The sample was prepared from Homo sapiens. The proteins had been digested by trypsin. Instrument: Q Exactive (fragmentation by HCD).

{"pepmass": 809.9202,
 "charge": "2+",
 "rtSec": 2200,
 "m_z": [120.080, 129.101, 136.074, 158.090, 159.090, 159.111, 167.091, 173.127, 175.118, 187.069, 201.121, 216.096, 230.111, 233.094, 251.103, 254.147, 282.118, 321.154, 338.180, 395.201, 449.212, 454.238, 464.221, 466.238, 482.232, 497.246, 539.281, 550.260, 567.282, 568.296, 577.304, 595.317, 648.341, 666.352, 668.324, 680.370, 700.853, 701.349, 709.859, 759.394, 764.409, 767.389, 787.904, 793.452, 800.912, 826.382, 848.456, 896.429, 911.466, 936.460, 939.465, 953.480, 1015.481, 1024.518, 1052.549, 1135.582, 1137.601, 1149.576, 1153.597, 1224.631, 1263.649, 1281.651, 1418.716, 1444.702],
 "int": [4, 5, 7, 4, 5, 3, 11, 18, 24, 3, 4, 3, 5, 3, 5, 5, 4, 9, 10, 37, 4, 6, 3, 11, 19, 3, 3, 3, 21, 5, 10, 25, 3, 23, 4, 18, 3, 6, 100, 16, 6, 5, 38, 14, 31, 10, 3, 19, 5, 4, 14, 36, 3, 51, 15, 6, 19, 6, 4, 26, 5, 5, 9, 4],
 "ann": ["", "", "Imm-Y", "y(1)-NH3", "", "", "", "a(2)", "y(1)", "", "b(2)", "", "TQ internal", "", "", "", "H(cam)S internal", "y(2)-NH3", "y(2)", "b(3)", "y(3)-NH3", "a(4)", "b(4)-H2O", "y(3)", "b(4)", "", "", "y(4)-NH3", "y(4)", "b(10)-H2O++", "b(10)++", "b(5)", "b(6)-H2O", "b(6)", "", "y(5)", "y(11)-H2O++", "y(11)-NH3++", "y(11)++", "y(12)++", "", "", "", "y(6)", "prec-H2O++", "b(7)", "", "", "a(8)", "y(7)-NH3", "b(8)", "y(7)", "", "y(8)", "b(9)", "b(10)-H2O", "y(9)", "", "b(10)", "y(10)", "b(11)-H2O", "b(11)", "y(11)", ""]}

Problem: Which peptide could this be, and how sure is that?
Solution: TVH(cam)SLAC(cam)LLTQYR (90%)

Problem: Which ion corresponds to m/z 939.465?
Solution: That's b(8) at m/z 939.465, in other words the first 8 residues (TVHSLACL), charge 1+.

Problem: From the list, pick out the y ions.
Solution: y1, y2, y3, y4, y5, y6, y7, y8, y9, y10, y11 and y12.

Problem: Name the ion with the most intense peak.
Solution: The identity of the m/z 709.859 peak is y(11)++: the last 11 residues (HSLACLLTQYR), charge 2+.

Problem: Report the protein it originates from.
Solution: Multifunctional protein CAD (CAD, P27708), residues 2086 to 2098.